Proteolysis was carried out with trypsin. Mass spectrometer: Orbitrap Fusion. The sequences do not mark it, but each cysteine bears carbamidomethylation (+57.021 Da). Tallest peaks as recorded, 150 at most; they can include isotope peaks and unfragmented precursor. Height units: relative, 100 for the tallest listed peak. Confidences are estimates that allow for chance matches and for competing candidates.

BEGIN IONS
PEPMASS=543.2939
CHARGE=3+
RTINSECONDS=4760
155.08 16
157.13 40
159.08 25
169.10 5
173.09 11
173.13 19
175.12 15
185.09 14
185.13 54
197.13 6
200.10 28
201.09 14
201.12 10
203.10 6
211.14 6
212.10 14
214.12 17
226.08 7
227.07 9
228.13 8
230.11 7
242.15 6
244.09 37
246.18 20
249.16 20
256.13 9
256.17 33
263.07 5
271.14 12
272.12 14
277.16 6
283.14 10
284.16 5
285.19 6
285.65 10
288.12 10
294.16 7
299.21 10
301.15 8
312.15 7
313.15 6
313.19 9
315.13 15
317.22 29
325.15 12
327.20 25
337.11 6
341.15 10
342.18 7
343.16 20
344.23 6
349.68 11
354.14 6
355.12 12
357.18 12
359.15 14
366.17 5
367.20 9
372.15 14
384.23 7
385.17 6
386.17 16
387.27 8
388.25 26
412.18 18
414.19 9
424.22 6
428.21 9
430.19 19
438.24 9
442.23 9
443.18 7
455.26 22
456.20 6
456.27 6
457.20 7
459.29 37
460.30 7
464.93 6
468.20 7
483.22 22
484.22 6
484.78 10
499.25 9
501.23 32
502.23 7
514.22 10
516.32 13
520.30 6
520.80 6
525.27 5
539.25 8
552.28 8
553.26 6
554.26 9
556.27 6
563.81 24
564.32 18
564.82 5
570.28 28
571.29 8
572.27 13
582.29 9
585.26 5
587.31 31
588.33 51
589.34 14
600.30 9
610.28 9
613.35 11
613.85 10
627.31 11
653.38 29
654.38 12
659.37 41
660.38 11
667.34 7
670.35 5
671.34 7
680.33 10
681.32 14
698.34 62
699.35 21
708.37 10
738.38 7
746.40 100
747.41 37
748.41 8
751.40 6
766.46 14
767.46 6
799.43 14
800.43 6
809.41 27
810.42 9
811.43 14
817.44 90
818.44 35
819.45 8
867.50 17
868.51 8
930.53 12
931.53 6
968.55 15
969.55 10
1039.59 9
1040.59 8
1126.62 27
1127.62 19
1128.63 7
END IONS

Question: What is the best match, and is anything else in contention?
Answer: LAAAQDQIASAEAAAVK - high, 99%

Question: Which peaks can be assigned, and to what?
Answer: 157.13 a2; 159.08 internal AS; 173.09 internal AE-CO; 185.13 b2; 201.09 internal AE; 212.10 internal ASA-H2O; 214.12 internal AAA; 230.11 internal ASA; 242.15 internal QI; 244.09 internal QD; 246.18 y2; 256.17 b3; 271.14 internal AAQ; 272.12 internal AEA; 288.12 internal SAE; 299.21 y3-H2O; 313.19 internal QIA; 315.13 internal AQD; 317.22 y3; 327.20 b4; 342.18 internal AAAQ; 343.16 internal AEAA; 357.18 internal DQI; 359.15 internal ASAE; 372.15 internal QDQ; 386.17 internal AAQD; 388.25 y4; 428.21 internal DQIA; 438.24 b5-NH3; 455.26 b5; 456.27 b5 iso1; 459.29 y5; 460.30 y5 iso1; 552.28 b6-H2O; 553.26 b6-NH3; 570.28 b6; 571.29 b6 iso1; 587.31 y12++; 588.33 y6; 589.34 y6 iso1; 659.37 y7; 660.38 y7 iso1; 670.35 a7; 680.33 b7-H2O; 681.32 b7-NH3; 698.34 b7; 699.35 b7 iso1; 746.40 y8; 747.41 y8 iso1; 748.41 y8 iso2; 799.43 y9-H2O; 800.43 y9-H2O iso1; 811.43 b8; 817.44 y9; 818.44 y9 iso1; 819.45 y9 iso2; 930.53 y10; 931.53 y10 iso1
Looks chimeric with: AGATTVSATTLHEIVR, charge 3, m/z 542.97; its peaks: 175.12 y1; 200.10 b3; 301.15 b4; 387.27 y3; 516.32 y4; 766.46 y6; 867.50 y7; 968.55 y8; 1039.59 y9; 1126.62 y10